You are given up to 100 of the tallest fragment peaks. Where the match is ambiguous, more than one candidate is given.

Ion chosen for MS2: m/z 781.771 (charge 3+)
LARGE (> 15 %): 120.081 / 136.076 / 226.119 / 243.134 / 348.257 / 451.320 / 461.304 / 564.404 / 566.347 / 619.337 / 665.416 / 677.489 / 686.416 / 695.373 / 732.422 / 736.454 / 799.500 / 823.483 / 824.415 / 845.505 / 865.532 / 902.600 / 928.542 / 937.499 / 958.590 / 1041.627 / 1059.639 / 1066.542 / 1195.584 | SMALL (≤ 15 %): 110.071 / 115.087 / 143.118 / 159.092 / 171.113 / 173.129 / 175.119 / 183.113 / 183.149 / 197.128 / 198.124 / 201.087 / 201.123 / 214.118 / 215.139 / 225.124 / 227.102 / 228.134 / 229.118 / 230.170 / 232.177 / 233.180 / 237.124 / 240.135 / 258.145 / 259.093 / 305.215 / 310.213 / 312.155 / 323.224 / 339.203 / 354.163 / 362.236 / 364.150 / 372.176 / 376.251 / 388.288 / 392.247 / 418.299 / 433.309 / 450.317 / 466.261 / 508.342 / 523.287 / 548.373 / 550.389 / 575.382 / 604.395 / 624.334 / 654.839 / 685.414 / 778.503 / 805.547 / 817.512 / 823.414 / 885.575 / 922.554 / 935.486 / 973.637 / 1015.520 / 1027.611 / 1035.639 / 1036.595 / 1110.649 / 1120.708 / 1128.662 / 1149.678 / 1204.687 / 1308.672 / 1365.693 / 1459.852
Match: [+304.2071]-SMTAELEELGLSLVDK[+304.2071]
Match confidence: 99%
Competing matches: none found
PTMs: a TMTpro tag on the N-terminus and a TMTpro tag on K16
Molecular formula: C90[13C]14H177N19[15N]4O34S
Calculated monoisotopic mass: 2342.2900 Da
Share of listed intensity explained: 33%
Backbone bonds with an ion: 15 of 15
Protein match: SH3 and multiple ankyrin repeat domains protein 2 (Shank2, Q9QX74)
Position in protein: 373-388
Observed mass: 2342.291 Da
Stretches of unproven order: none
Marked peaks:
mz,ion
451.320,y1
566.347,y2
665.416,y3
778.503,y4
865.532,y5
1035.639,y7
392.247,b1
523.287,b2
624.334,b3
695.373,b4
824.415,b5
937.499,b6
1066.542,b7
1195.584,b8
1308.672,b9
1365.693,b10
433.309,y1-H2O
240.135,internal-GLS-H2O
258.145,internal-GLS
372.176,internal-ELE
305.215,whole tag

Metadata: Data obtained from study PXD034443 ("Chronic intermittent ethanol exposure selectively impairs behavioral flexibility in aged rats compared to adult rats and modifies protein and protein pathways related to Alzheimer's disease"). The material is from Rattus norvegicus. Experimental condition: material: hippocampus; time: aged (70 weeks old at start); tmt mix: ethanol gavage and water gavage rats; fraction: 1. Protease for the digest: trypsin. The mass spectrometer was Q Exactive HF.